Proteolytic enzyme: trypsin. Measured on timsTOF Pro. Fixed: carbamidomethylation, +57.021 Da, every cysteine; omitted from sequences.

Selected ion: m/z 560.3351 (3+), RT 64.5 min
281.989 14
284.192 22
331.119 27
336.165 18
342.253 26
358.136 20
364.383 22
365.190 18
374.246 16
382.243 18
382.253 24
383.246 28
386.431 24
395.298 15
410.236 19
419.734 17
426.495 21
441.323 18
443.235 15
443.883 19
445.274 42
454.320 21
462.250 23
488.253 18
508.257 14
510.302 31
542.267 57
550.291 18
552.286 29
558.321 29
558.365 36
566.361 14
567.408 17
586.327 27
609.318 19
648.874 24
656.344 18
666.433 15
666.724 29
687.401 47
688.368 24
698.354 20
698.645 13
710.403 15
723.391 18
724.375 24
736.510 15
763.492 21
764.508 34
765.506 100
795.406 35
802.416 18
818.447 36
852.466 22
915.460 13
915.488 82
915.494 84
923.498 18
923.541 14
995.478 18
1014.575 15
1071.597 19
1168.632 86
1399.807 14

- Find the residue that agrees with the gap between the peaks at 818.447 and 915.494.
  The distance between the peaks is 97.047, which fits the residue mass of proline (P), 97.053.

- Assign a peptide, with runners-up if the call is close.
  VAIVKPGVPMEIALNK
P(correct): 0.99

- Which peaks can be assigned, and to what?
  284.192 b3, 374.246 y3, 445.274 y4, 542.267 PMEIA internal, 558.365 y5, 648.874 y12²⁺, 687.401 y6, 736.510 a8, 764.508 b8, 818.447 y7, 915.494 y8, 1014.575 y9, 1071.597 y10, 1168.632 y11

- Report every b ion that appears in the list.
  b3 and b8.

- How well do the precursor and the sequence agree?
  From the calculated m/z, 560.3357, an error of -1.0 ppm follows.

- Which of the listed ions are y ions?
  y3, y4, y5, y6, y7, y8, y9, y10, y11 and y12.